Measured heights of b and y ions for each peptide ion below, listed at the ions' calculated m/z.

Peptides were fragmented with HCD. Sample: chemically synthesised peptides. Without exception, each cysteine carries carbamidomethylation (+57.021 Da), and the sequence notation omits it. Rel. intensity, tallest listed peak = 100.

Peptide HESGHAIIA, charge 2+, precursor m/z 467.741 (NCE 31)
Mz 203.139 | intensity 8 | ion y2
Mz 267.109 | intensity 4 | ion b2
Mz 274.614 | intensity 75 | ion b5^2
Mz 310.133 | intensity 100 | ion b6^2
Mz 366.675 | intensity 16 | ion b7^2
Mz 411.162 | intensity 4 | ion b4
Mz 423.217 | intensity 1 | ion b8^2
Mz 548.221 | intensity 14 | ion b5
Mz 619.258 | intensity 34 | ion b6
Mz 732.342 | intensity 10 | ion b7

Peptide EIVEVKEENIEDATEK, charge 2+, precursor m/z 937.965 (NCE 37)
Mz 147.113 | intensity 42 | ion y1
Mz 243.134 | intensity 100 | ion b2
Mz 276.155 | intensity 24 | ion y2
Mz 342.202 | intensity 42 | ion b3
Mz 377.203 | intensity 39 | ion y3
Mz 448.240 | intensity 40 | ion y4
Mz 471.245 | intensity 34 | ion b4
Mz 563.267 | intensity 17 | ion y5
Mz 653.312 | intensity 14 | ion y11^2
Mz 692.310 | intensity 23 | ion y6
Mz 919.437 | intensity 26 | ion y8
Mz 1048.479 | intensity 14 | ion y9
Mz 1177.522 | intensity 28 | ion y10
Mz 1305.617 | intensity 35 | ion y11
Mz 1404.685 | intensity 13 | ion y12

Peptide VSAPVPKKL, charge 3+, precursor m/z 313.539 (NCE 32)
Mz 132.102 | intensity 3 | ion y1
Mz 187.108 | intensity 2 | ion b2
Mz 243.176 | intensity 9 | ion y4^2
Mz 258.145 | intensity 1 | ion b3
Mz 260.197 | intensity 59 | ion y2
Mz 292.710 | intensity 1 | ion y5^2
Mz 341.237 | intensity 14 | ion y6^2
Mz 355.198 | intensity 1 | ion b4
Mz 376.755 | intensity 1 | ion y7^2
Mz 388.292 | intensity 14 | ion y3
Mz 485.345 | intensity 100 | ion y4
Mz 584.413 | intensity 11 | ion y5
Mz 681.466 | intensity 8 | ion y6

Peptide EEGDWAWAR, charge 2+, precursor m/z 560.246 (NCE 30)
Mz 175.119 | intensity 20 | ion y1
Mz 246.156 | intensity 41 | ion y2
Mz 259.092 | intensity 13 | ion b2
Mz 345.180 | intensity 5 | ion y5^2
Mz 431.141 | intensity 1 | ion b4
Mz 432.235 | intensity 81 | ion y3
Mz 503.272 | intensity 100 | ion y4
Mz 617.220 | intensity 1 | ion b5
Mz 689.352 | intensity 59 | ion y5
Mz 804.379 | intensity 12 | ion y6
Mz 861.400 | intensity 68 | ion y7
Mz 990.443 | intensity 4 | ion y8

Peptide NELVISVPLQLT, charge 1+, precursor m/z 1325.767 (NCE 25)
Mz 244.093 | intensity 1 | ion b2
Mz 357.177 | intensity 5 | ion b3
Mz 361.208 | intensity 2 | ion y3
Mz 456.245 | intensity 14 | ion b4
Mz 569.329 | intensity 9 | ion b5
Mz 571.345 | intensity 100 | ion y5
Mz 656.361 | intensity 5 | ion b6
Mz 670.413 | intensity 8 | ion y6
Mz 755.430 | intensity 12 | ion b7
Mz 757.445 | intensity 8 | ion y7
Mz 852.483 | intensity 1 | ion b8
Mz 870.529 | intensity 4 | ion y8
Mz 965.567 | intensity 1 | ion b9
Mz 969.598 | intensity 1 | ion y9
Mz 1082.682 | intensity 1 | ion y10
Mz 1093.625 | intensity 4 | ion b10
Mz 1206.709 | intensity 8 | ion b11

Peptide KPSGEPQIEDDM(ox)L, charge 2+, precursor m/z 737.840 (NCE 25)
Mz 132.102 | intensity 3 | ion y1
Mz 226.155 | intensity 12 | ion b2
Mz 279.137 | intensity 46 | ion y2
Mz 313.187 | intensity 3 | ion b3
Mz 362.685 | intensity 3 | ion b7^2
Mz 370.208 | intensity 2 | ion b4
Mz 394.164 | intensity 22 | ion y3
Mz 419.227 | intensity 2 | ion b8^2
Mz 483.748 | intensity 8 | ion b9^2
Mz 499.251 | intensity 88 | ion b5
Mz 509.191 | intensity 24 | ion y4
Mz 541.262 | intensity 4 | ion b10^2
Mz 598.775 | intensity 64 | ion b11^2
Mz 638.234 | intensity 30 | ion y5
Mz 672.293 | intensity 100 | ion b12^2
Mz 724.362 | intensity 38 | ion b7
Mz 751.318 | intensity 19 | ion y6
Mz 837.446 | intensity 94 | ion b8
Mz 879.376 | intensity 2 | ion y7
Mz 966.489 | intensity 60 | ion b9
Mz 976.429 | intensity 43 | ion y8
Mz 1081.516 | intensity 24 | ion b10
Mz 1162.493 | intensity 1 | ion y10
Mz 1196.543 | intensity 35 | ion b11
Mz 1343.578 | intensity 4 | ion b12

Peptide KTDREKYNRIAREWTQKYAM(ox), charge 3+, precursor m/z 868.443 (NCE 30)
Mz 166.053 | intensity 100 | ion y1
Mz 230.150 | intensity 15 | ion b2
Mz 237.090 | intensity 43 | ion y2
Mz 400.154 | intensity 27 | ion y3
Mz 528.249 | intensity 22 | ion y4
Mz 596.315 | intensity 47 | ion b9^2
Mz 630.321 | intensity 32 | ion b5
Mz 766.426 | intensity 41 | ion b12^2
Mz 830.948 | intensity 22 | ion b13^2
Mz 1038.540 | intensity 25 | ion b16^2

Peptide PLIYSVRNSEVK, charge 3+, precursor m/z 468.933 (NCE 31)
Mz 147.113 | intensity 44 | ion y1
Mz 211.144 | intensity 55 | ion b2
Mz 246.181 | intensity 37 | ion y2
Mz 324.228 | intensity 9 | ion b3
Mz 366.704 | intensity 4 | ion y6^2
Mz 459.754 | intensity 10 | ion y8^2
Mz 541.285 | intensity 46 | ion y9^2
Mz 580.309 | intensity 14 | ion b10^2
Mz 597.828 | intensity 100 | ion y10^2
Mz 654.370 | intensity 79 | ion y11^2
Mz 918.500 | intensity 6 | ion y8
Mz 1081.564 | intensity 12 | ion y9
Mz 1159.611 | intensity 4 | ion b10

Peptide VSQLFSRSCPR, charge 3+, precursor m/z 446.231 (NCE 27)
Mz 175.119 | intensity 1 | ion y1
Mz 187.108 | intensity 4 | ion b2
Mz 272.172 | intensity 1 | ion y2
Mz 315.166 | intensity 1 | ion b3
Mz 338.171 | intensity 1 | ion y5^2
Mz 381.687 | intensity 3 | ion y6^2
Mz 428.250 | intensity 1 | ion b4
Mz 432.202 | intensity 1 | ion y3
Mz 455.222 | intensity 12 | ion y7^2
Mz 511.764 | intensity 21 | ion y8^2
Mz 519.234 | intensity 1 | ion y4
Mz 575.793 | intensity 43 | ion y9^2
Mz 619.309 | intensity 100 | ion y10^2
Mz 762.368 | intensity 1 | ion y6

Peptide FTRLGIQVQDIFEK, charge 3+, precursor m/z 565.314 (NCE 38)
Mz 147.113 | intensity 76 | ion y1
Mz 249.123 | intensity 20 | ion b2
Mz 276.155 | intensity 34 | ion y2
Mz 344.711 | intensity 4 | ion b6^2
Mz 405.224 | intensity 22 | ion b3
Mz 408.740 | intensity 5 | ion b7^2
Mz 423.224 | intensity 67 | ion y3
Mz 458.274 | intensity 5 | ion b8^2
Mz 518.309 | intensity 8 | ion b4
Mz 536.308 | intensity 45 | ion y4
Mz 575.330 | intensity 97 | ion b5
Mz 651.335 | intensity 57 | ion y5
Mz 688.414 | intensity 100 | ion b6
Mz 779.393 | intensity 35 | ion y6
Mz 816.473 | intensity 92 | ion b7
Mz 878.462 | intensity 37 | ion y7
Mz 915.541 | intensity 12 | ion b8

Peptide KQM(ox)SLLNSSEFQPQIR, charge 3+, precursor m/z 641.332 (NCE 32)
Mz 175.119 | intensity 9 | ion y1
Mz 257.161 | intensity 12 | ion b2
Mz 288.203 | intensity 4 | ion y2
Mz 302.660 | intensity 2 | ion b5^2
Mz 321.190 | intensity 1 | ion y5^2
Mz 359.202 | intensity 1 | ion b6^2
Mz 394.724 | intensity 1 | ion y6^2
Mz 404.196 | intensity 2 | ion b3
Mz 416.223 | intensity 1 | ion b7^2
Mz 459.739 | intensity 6 | ion b8^2
Mz 491.228 | intensity 4 | ion b4
Mz 513.314 | intensity 100 | ion y4
Mz 604.312 | intensity 16 | ion b5
Mz 641.373 | intensity 30 | ion y5
Mz 717.396 | intensity 19 | ion b6
Mz 788.441 | intensity 42 | ion y6
Mz 831.439 | intensity 8 | ion b7
Mz 874.438 | intensity 1 | ion b15^2
Mz 917.484 | intensity 17 | ion y7
Mz 918.471 | intensity 11 | ion b8
Mz 1004.516 | intensity 10 | ion y8
Mz 1005.503 | intensity 5 | ion b9
Mz 1091.548 | intensity 5 | ion y9
Mz 1134.546 | intensity 10 | ion b10
Mz 1205.591 | intensity 2 | ion y10
Mz 1281.614 | intensity 1 | ion b11
Mz 1409.673 | intensity 1 | ion b12

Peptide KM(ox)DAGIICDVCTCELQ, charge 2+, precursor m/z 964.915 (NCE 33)
Mz 147.076 | intensity 100 | ion y1
Mz 260.160 | intensity 53 | ion y2
Mz 276.138 | intensity 7 | ion b2
Mz 389.203 | intensity 3 | ion y3
Mz 462.202 | intensity 11 | ion b4
Mz 510.728 | intensity 12 | ion b9^2
Mz 519.223 | intensity 8 | ion b5
Mz 549.234 | intensity 8 | ion y4
Mz 560.262 | intensity 8 | ion b10^2
Mz 632.307 | intensity 48 | ion b6
Mz 640.278 | intensity 5 | ion b11^2
Mz 690.801 | intensity 3 | ion b12^2
Mz 745.391 | intensity 42 | ion b7
Mz 810.312 | intensity 3 | ion y6
Mz 905.422 | intensity 10 | ion b8
Mz 1020.449 | intensity 18 | ion b9
Mz 1119.517 | intensity 24 | ion b10
Mz 1279.548 | intensity 7 | ion b11
Mz 1380.596 | intensity 3 | ion b12

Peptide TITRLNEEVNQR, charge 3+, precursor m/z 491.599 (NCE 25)
Mz 175.119 | intensity 1 | ion y1
Mz 215.139 | intensity 7 | ion b2
Mz 236.648 | intensity 1 | ion b4^2
Mz 258.648 | intensity 1 | ion y4^2
Mz 303.178 | intensity 1 | ion y2
Mz 350.211 | intensity 1 | ion b6^2
Mz 414.732 | intensity 1 | ion b7^2
Mz 417.220 | intensity 7 | ion y3
Mz 472.288 | intensity 1 | ion b4
Mz 479.254 | intensity 1 | ion b8^2
Mz 516.289 | intensity 8 | ion y4
Mz 579.305 | intensity 2 | ion y9^2
Mz 585.372 | intensity 1 | ion b5
Mz 629.829 | intensity 100 | ion y10^2
Mz 645.331 | intensity 3 | ion y5
Mz 686.371 | intensity 6 | ion y11^2
Mz 699.415 | intensity 1 | ion b6
Mz 774.374 | intensity 2 | ion y6
Mz 828.457 | intensity 2 | ion b7
Mz 888.417 | intensity 1 | ion y7
Mz 957.500 | intensity 3 | ion b8
Mz 1001.501 | intensity 1 | ion y8
Mz 1056.568 | intensity 1 | ion b9

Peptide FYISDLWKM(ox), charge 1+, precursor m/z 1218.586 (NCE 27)
Mz 294.148 | intensity 82 | ion y2
Mz 311.139 | intensity 33 | ion b2
Mz 424.223 | intensity 31 | ion b3
Mz 480.228 | intensity 87 | ion y3
Mz 593.312 | intensity 36 | ion y4
Mz 626.282 | intensity 100 | ion b5
Mz 708.339 | intensity 28 | ion y5
Mz 739.366 | intensity 85 | ion b6
Mz 795.371 | intensity 48 | ion y6
Mz 908.455 | intensity 18 | ion y7
Mz 925.445 | intensity 100 | ion b7
Mz 1053.540 | intensity 39 | ion b8